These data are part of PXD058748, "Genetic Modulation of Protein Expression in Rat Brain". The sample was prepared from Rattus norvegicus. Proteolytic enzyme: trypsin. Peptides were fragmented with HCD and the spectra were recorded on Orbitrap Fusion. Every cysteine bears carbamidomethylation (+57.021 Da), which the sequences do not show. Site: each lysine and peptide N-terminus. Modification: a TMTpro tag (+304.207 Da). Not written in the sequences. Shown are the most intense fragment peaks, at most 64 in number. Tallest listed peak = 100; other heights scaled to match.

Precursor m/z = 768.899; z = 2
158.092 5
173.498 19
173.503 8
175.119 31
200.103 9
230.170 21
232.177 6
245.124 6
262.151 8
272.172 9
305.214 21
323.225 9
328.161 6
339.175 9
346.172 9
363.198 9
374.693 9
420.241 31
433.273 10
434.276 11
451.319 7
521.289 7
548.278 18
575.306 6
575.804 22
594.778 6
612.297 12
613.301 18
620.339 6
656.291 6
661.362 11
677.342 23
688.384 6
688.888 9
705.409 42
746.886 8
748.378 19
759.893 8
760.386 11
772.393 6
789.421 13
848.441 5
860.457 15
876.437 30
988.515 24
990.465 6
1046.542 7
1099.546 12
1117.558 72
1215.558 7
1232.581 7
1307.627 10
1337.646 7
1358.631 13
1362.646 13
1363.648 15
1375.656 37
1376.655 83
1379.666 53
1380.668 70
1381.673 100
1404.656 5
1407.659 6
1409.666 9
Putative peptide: DEQAQLGQTSR [0.99]
PTMs: only the fixed ones
Elemental formula: C56[13C]7H106N18[15N]2O24
Monoisotopic mass: 1535.7864 Da
Backbone bonds with an ion: 10 of 10
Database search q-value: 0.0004
Protein: Calmodulin-binding transcription activator 1 (Camta1, A0A8I6G9L6)
Location: 1179-1189
Protein's organism: Rattus norvegicus
Residues the ladder does not order: none
Assignments:
158.092 5 y(1)-NH3
173.498 19 n/a
173.503 8 n/a
175.119 31 y(1)
200.103 9 n/a
230.170 21 n/a
232.177 6 n/a
245.124 6 y(2)-NH3
262.151 8 y(2)
272.172 9 n/a
305.214 21 whole tag
323.225 9 n/a
328.161 6 QAQ internal
339.175 9 n/a
346.172 9 y(3)-NH3
363.198 9 y(3)
374.693 9 n/a
420.241 31 b(1)
433.273 10 n/a
434.276 11 n/a
451.319 7 n/a
521.289 7 a(2)
548.278 18 y(5)
575.306 6 n/a
575.804 22 n/a
594.778 6 n/a
612.297 12 n/a
613.301 18 n/a
620.339 6 n/a
656.291 6 n/a
661.362 11 y(6)
677.342 23 b(3)
688.384 6 n/a
688.888 9 n/a
705.409 42 n/a
746.886 8 n/a
748.378 19 b(4)
759.893 8 precursor-H2O^2+
760.386 11 precursor-NH3^2+
772.393 6 y(7)-NH3
789.421 13 y(7)
848.441 5 a(5)
860.457 15 y(8)
876.437 30 b(5)
988.515 24 y(9)
990.465 6 n/a
1046.542 7 b(7)
1099.546 12 y(10)-H2O
1117.558 72 y(10)
1215.558 7 n/a
1232.581 7 n/a
1307.627 10 n/a
1337.646 7 n/a
1358.631 13 n/a
1362.646 13 n/a
1363.648 15 n/a
1375.656 37 n/a
1376.655 83 n/a
1379.666 53 n/a
1380.668 70 n/a
1381.673 100 n/a
1404.656 5 n/a
1407.659 6 n/a
1409.666 9 n/a